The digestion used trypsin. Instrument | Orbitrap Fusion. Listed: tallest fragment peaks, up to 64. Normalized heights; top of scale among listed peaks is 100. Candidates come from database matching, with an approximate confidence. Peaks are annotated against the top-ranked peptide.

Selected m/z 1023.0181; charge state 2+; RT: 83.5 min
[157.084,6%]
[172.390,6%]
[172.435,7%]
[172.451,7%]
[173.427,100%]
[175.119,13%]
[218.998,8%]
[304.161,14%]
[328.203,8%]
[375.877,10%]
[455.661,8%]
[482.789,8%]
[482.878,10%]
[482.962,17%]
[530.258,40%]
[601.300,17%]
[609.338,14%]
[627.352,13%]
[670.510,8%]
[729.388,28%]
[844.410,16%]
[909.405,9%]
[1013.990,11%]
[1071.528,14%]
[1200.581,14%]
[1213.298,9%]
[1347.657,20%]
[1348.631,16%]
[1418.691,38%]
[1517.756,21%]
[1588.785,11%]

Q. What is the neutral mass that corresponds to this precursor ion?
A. It comes to 2044.022 Da, via (m/z − 1.00728) × 2.

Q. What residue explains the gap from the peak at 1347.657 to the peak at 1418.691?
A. The gap equals 71.034 and corresponds to alanine (A), which has a residue mass of 71.037.

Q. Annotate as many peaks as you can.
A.
175.119,y1 +R
304.161,y2 +E
530.258,y4 +PE
601.300,y5 +A
729.388,y6 +K
844.410,y7 +D
1071.528,y9 +NI
1200.581,y10 +E
1347.657,y11 +F
1418.691,y12 +A
1517.756,y13 +V
1588.785,y14 +A
627.352,b7
609.338,b7-H2O

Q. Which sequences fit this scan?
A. LGTGQAVAFENIDKAPEER, 99%

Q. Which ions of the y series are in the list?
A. y1, y2, y4, y5, y6, y7, y9, y10, y11, y12, y13 and y14.

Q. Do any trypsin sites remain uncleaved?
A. 1 (after K14).

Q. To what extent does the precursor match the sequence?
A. The expected m/z is 1023.0185, making the error -0.4 ppm.